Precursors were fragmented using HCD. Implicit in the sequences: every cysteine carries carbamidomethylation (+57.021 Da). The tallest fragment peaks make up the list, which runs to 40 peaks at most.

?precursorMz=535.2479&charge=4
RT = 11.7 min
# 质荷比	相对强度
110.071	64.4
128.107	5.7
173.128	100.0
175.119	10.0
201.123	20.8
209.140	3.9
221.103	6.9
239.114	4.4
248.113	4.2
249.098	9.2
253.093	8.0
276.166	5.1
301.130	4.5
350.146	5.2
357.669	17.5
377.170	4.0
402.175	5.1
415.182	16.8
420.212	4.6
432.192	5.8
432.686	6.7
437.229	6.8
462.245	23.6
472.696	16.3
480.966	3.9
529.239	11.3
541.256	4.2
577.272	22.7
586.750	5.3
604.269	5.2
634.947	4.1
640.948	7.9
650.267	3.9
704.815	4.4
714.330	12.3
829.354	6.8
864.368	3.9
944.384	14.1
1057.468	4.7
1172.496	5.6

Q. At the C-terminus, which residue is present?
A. It is arginine (R).

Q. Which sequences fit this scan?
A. SIQHTYHVDIN(+0.98)DHDWTR
How sure: 0.99

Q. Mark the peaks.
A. 175.119 (y(1)) | 276.166 (y(2)) | 462.245 (y(3)) | 577.272 (y(4)) | 714.330 (y(5)) | 357.669 (y(5) 2+) | 829.354 (y(6)) | 415.182 (y(6) 2+) | 944.384 (y(7)) | 472.696 (y(7) 2+) | 1057.468 (y(8)) | 529.239 (y(8) 2+) | 1172.496 (y(9)) | 586.750 (y(9) 2+) | 704.815 (y(11) 2+) | 201.123 (b(2)) | 541.256 (b(9) 2+) | 173.128 (a(2)) | 221.103 (internal-HT-H2O) | 239.114 (internal-HT) | 253.093 (internal-DH) | 301.130 (internal-YH) | 402.175 (internal-HTY) | 110.071 (immonium H)